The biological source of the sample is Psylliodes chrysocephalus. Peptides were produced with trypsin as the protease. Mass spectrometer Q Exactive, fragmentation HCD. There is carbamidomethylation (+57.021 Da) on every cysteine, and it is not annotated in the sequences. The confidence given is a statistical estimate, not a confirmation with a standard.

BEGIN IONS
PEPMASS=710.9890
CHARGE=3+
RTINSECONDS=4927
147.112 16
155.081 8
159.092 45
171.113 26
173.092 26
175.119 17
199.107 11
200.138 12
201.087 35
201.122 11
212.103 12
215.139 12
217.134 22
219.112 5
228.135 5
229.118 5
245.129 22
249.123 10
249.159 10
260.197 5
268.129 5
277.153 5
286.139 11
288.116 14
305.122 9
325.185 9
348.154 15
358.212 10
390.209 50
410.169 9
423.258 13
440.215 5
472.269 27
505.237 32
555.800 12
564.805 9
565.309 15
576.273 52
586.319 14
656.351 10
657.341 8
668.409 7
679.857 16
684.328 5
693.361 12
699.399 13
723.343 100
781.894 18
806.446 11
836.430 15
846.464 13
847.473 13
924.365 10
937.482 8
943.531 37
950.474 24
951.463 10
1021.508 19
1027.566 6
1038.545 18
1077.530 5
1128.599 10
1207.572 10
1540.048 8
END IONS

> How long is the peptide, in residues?
Length: 19 residues.

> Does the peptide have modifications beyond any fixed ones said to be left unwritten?
Modifications to report: none.

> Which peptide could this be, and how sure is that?
AEFFDANEWANIFADSGAR (prob. 0.99)

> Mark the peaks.
y1 (175.119); y4 (390.209); y5 (505.237); y6 (576.273); y7 (723.343); y8 (836.430); y9 (950.474); y10 (1021.508); b2 (201.087); b3 (348.154); b8 (924.365); a2 (173.092); int(NI-CO) (200.138); int(FA) (219.112); int(NI) (228.135); int(FFD) (410.169); immonium W (159.092)

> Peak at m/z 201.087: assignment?
m/z 201.087 is labelled b2, which refers to the first 2 residues (AE), charge 1+.

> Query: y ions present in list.
y1, y4, y5, y6, y7, y8, y9 and y10.

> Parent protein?
Putative alpha-L-fucosidase (PSYICH_LOCUS1157, A0A9P0CKU7), residues 95 to 113.

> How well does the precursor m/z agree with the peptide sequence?
The mass error is +0.4 ppm, as the calculated m/z is 710.9887.